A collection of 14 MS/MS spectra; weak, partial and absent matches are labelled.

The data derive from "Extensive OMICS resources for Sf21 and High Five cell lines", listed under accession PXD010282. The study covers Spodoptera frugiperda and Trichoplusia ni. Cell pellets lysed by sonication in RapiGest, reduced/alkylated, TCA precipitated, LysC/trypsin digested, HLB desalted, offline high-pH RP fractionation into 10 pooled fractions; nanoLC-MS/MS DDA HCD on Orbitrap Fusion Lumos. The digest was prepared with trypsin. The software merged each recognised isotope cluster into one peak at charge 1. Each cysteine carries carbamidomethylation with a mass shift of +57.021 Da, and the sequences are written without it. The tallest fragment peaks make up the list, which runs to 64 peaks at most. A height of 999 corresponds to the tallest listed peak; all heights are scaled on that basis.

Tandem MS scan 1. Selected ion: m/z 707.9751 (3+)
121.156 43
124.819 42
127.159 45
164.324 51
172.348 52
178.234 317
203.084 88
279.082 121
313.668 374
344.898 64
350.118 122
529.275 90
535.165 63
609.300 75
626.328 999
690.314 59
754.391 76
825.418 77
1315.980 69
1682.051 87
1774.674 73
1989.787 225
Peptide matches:
1) M[Oxidation]MAAMSNNQTNSAQPPEQR - 0.55
2) MM[Oxidation]AAMSNNQTNSAQPPEQR - 0.35
Protein's organism: Trichoplusia ni
Peaks accounted for for the first candidate:
626.328 → y5
313.668 → y5(2+)
350.118 → b3
279.082 → b2
529.275 → y4
203.084 → int(MA)
825.418 → y7
754.391 → y6
609.300 → y5-NH3

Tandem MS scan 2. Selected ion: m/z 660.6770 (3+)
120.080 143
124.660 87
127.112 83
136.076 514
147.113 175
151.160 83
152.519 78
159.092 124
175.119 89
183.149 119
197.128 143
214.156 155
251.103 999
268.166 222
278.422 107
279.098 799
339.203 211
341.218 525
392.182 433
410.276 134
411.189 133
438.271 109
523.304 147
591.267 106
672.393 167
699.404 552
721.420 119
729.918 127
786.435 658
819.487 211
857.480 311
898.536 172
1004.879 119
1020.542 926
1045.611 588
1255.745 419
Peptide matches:
1) DYLMPGLAVYASPENLVK - 0.90
Modified residues: none | Chemical formula: C91H142N20O27S | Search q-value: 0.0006 | Protein's organism: Trichoplusia ni
Peaks accounted for:
251.103 → a2
1020.542 → y9
279.098 → b2
786.435 → y7
699.404 → y6
341.218 → int(GLAV)
136.076 → imm(Y)
392.182 → b3
857.480 → y8
268.166 → int(PGL)
339.203 → int(PGLA)
147.113 → y1
438.271 → int(PGLAV)

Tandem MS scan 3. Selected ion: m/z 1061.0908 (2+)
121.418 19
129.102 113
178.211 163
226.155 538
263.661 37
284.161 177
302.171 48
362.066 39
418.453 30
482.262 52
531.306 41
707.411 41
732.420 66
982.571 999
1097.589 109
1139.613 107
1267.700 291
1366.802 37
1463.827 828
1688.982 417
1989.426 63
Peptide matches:
1) ITSMPKPVGIDPLQILNER - 0.90
Modified residues: none | Chemical formula: C94H161N25O28S | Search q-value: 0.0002
Peaks accounted for:
982.571 → y8
1463.827 → y13
226.155 → int(PK)
1688.982 → y15
1267.700 → y11
284.161 → b3-H2O
1097.589 → y9
1139.613 → b11
732.420 → y13(2+)
482.262 → int(PVGID)
302.171 → b3

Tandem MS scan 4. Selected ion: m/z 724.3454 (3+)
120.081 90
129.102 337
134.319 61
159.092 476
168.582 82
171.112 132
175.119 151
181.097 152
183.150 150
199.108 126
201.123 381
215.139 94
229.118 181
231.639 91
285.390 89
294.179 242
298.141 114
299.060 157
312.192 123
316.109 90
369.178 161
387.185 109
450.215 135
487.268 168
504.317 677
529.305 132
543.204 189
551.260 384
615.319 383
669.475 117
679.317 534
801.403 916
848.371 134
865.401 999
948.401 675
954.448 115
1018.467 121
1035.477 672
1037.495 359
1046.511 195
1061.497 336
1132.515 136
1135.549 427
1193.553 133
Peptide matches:
1) KYLVPDTNDM[Oxidation]IWQTQM[Oxidation]R - 0.99
Modified residues: oxidation on M10 and oxidation on M16 | Chemical formula: C94H147N25O30S2 | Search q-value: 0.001
Peaks accounted for:
865.401 → y6
801.403 → y6-CH4SO
504.317 → b4
679.317 → y5
159.092 → imm(W)
551.260 → y4
615.319 → y5-CH4SO
1046.511 → b9
543.204 → int(PDTND)
175.119 → y1
450.215 → y3
848.371 → y6-NH3
1193.553 → b10

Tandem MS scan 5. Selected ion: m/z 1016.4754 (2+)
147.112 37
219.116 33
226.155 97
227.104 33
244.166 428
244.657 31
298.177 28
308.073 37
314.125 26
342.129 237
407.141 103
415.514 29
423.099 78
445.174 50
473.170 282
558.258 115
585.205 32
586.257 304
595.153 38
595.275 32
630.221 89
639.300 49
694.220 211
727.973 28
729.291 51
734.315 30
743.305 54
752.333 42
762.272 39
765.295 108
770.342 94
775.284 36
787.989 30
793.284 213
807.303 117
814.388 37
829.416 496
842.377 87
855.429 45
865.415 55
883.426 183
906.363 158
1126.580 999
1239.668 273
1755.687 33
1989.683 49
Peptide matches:
1) VGDDCM[Oxidation]VLPTVPEDMIPK - 0.90
Modified residues: oxidation on M6 | Chemical formula: C86H142N20O30S3 | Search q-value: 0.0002 | Protein's organism: Trichoplusia ni
Peaks accounted for:
1126.580 → y10
829.416 → y7
244.166 → y2
586.257 → int(PEDMI)
473.170 → int(PEDM)
1239.668 → y11
342.129 → int(PED)
793.284 → b7
694.220 → b6
906.363 → b8
765.295 → a7
407.141 → int(CM[Oxidation]V)
226.155 → y2-H2O
630.221 → b6-CH4SO
842.377 → b8-CH4SO
423.099 → int(DCM[Oxidation])
729.291 → b7-CH4SO
639.300 → int(PTVPED)
147.112 → y1
308.073 → int(CM[Oxidation])
814.388 → y14-H2O(2+)
775.284 → b7-H2O
227.104 → int(PE)
298.177 → int(PTV)

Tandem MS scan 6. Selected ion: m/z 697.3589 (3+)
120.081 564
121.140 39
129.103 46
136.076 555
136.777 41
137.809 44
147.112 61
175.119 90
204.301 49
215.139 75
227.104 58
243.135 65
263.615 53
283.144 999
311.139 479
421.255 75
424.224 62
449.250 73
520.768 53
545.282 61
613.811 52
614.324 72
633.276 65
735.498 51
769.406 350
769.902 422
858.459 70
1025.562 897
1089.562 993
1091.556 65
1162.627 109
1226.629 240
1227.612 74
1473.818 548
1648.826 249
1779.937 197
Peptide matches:
1) FYLEPTIHPTEIM[Oxidation]VIDR - 0.90
Modified residues: oxidation on M13 | Chemical formula: C96H148N22O28S | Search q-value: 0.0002 | Protein's organism: Trichoplusia ni
Peaks accounted for:
283.144 → a2
1089.562 → y9
1025.562 → y9-CH4SO
120.081 → imm(F)
136.076 → imm(Y)
1473.818 → y13-CH4SO
311.139 → b2
769.902 → y13(2+) 13C
769.406 → y13(2+)
1648.826 → y14-H2O
1226.629 → y10
1779.937 → y15
1162.627 → y10-CH4SO
175.119 → y1
215.139 → int(TI)
449.250 → int(PTIH)
243.135 → int(LE)
424.224 → b3
545.282 → y9(2+)
227.104 → int(EP)
613.811 → y10(2+)

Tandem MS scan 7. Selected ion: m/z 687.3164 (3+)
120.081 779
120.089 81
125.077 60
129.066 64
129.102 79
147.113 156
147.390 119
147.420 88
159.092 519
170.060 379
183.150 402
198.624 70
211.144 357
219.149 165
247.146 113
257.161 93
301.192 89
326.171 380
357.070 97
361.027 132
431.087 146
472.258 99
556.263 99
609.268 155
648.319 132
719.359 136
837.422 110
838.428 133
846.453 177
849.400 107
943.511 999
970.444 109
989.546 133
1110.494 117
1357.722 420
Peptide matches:
1) FSNM[Oxidation]LMPIFDEAADEVSK - 0.85
Modified residues: oxidation on M4 | Chemical formula: C90H138N20O31S2 | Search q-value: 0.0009 | Protein's organism: Trichoplusia ni
Peaks accounted for:
120.081 → imm(F)
147.113 → y1
609.268 → b5
719.359 → y7
648.319 → y6
1110.494 → y10
129.102 → y1-H2O

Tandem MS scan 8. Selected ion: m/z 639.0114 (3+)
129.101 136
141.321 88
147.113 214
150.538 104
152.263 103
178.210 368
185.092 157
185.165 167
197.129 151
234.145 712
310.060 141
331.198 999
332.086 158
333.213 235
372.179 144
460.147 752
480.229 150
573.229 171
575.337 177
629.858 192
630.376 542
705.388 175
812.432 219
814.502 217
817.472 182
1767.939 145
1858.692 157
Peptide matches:
1) VLNDQELM[Oxidation]AAALSIVPSK - 0.90
Modified residues: oxidation on M8 | Chemical formula: C83H143N21O28S | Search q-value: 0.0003 | Protein's organism: Trichoplusia ni
Peaks accounted for:
331.198 → y3
234.145 → y2
630.376 → y6
814.502 → y8
147.113 → y1
185.165 → a2
185.092 → int(PS)
197.129 → int(VP)
129.101 → y1-H2O

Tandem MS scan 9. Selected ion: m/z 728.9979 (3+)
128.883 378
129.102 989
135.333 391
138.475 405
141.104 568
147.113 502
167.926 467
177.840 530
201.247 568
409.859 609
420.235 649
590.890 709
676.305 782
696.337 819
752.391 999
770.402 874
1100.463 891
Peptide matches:
1) KTDKEPAPAM[Oxidation]EQM[Oxidation]EEQYK - 0.60
Peaks accounted for:
752.391 → b7-H2O
129.102 → y1-H2O
1100.463 → y8
770.402 → b7
147.113 → y1

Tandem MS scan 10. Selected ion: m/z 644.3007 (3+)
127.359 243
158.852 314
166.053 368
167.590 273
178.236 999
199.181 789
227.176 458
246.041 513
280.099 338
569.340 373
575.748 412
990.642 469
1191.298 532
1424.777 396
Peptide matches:
1) LLQEEMEATLHDIQNM[Oxidation] - 0.60
Peaks accounted for:
199.181 → a2
227.176 → b2
166.053 → y1
280.099 → y2

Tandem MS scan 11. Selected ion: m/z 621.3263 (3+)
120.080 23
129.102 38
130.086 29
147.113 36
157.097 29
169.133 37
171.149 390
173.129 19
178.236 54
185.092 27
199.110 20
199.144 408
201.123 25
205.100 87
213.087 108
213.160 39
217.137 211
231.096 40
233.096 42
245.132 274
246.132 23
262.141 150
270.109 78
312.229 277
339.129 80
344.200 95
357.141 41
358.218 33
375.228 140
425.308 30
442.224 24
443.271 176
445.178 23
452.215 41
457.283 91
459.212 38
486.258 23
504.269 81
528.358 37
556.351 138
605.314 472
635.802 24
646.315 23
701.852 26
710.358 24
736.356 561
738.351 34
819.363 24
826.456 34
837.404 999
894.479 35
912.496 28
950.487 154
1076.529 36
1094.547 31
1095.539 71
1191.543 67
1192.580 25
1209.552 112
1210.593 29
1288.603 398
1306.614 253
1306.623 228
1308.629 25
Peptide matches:
1) VVLMLPDGSLTMTELDK - 0.99
Modified residues: none | Chemical formula: C81H140N18O27S2 | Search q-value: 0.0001
Peaks accounted for:
837.404 → y7
736.356 → y6
605.314 → y5
199.144 → b2
1288.603 → y12-H2O
171.149 → a2
312.229 → b3
245.132 → int(LM)
1306.623 → y12
217.137 → int(LM-CO)
443.271 → b4
950.487 → y8
262.141 → y2
375.228 → y3
556.351 → b5
1209.552 → y11
213.087 → int(PD)
344.200 → int(VLM)
457.283 → int(VLML)
205.100 → int(TM-CO)
504.269 → y4
270.109 → int(PDG)
1191.543 → y11-H2O
233.096 → int(TM)
357.141 → int(PDGS)
231.096 → int(TE)
213.160 → int(VL)
129.102 → y1-H2O
459.212 → int(TELD)
528.358 → a5
1076.529 → y10-H2O
147.113 → y1
894.479 → b9-H2O
358.218 → int(LML)
1094.547 → y10
130.086 → y1-NH3
912.496 → b9
185.092 → int(PD-CO)
701.852 → y13-NH3(2+)
201.123 → int(SL)
710.358 → y13(2+)
486.258 → y4-H2O
173.129 → int(SL-CO)

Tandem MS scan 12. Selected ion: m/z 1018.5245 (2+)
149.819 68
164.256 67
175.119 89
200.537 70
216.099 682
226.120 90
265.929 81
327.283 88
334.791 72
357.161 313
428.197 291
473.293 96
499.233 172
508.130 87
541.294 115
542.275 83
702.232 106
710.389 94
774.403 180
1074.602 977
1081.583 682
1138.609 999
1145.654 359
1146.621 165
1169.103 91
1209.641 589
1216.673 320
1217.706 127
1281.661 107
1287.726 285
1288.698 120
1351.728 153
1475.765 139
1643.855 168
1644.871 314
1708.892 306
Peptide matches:
1) TNIPAGMAAAGPPLGPM[Oxidation]LGQR - 0.90
Modified residues: oxidation on M17 | Chemical formula: C87H146N26O26S2 | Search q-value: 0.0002
Peaks accounted for:
1138.609 → y11
1074.602 → y11-CH4SO
216.099 → b2
1081.583 → y10
1209.641 → y12
1145.654 → y12-CH4SO
357.161 → int(PAGM)
428.197 → int(PAGMA)
1287.726 → y14-CH4SO
774.403 → y7
499.233 → int(PAGMAA)
1351.728 → y14
541.294 → y10(2+)
226.120 → int(PAG)
175.119 → y1

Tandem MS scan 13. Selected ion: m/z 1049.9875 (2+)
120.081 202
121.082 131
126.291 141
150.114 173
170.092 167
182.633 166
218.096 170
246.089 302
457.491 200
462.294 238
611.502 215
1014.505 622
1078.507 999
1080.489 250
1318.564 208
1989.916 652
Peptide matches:
1) NMFTDAIEVPDM[Oxidation]QELTTK - 0.60
Peaks accounted for:
1078.507 → y9
1014.505 → y9-CH4SO
246.089 → b2
462.294 → y4
120.081 → imm(F)
218.096 → a2

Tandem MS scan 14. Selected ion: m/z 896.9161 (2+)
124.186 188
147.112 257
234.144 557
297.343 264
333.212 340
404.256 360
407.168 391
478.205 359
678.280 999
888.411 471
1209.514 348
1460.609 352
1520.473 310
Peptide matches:
1) QGTHAAEWGNSSYAVSK - 0.90
Modified residues: none | Chemical formula: C77H113N23O27 | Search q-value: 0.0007 | Protein's organism: Trichoplusia ni
Peaks accounted for:
678.280 → b7-NH3
234.144 → y2
407.168 → b4-NH3
478.205 → b5-NH3
1460.609 → b14
333.212 → y3
147.112 → y1